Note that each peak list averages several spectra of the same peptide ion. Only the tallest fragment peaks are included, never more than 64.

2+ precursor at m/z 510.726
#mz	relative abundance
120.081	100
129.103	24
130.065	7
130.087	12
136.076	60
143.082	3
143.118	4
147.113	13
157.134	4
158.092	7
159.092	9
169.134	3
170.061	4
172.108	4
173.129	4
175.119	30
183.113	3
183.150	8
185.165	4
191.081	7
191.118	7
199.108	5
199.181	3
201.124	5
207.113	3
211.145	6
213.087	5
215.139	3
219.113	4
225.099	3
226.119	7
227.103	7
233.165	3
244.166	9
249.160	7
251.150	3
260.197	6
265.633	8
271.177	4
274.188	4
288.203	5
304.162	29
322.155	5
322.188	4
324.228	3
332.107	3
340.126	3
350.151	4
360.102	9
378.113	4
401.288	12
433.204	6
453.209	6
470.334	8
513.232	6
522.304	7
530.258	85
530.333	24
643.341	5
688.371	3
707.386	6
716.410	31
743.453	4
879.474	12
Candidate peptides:
* C[Pyro-carbamidomethyl]SFLPEER	99%
Modified residues: cyclised carbamidomethylation on C1; Calculated mass: 1019.4382 Da; Share of listed intensity explained: 45%; Backbone bonds with an ion: 5 of 7; Protein's organism: Escherichia coli; Residues the ladder does not order: C1-F3
Fragment ions: immonium F = 120.08, y4 = 530.26, y1 = 175.12, y2 = 304.16, b3-18 = 360.10, internal LP-28 = 183.15, y4^2+ = 265.63, y1-17 = 158.09, internal PE = 227.10, y4-17 = 513.23, internal LP = 211.15, y3 = 433.20, y5 = 643.34, internal PE-28 = 199.11, b3 = 378.11

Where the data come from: The sample was taken from Escherichia coli. These are HCD spectra.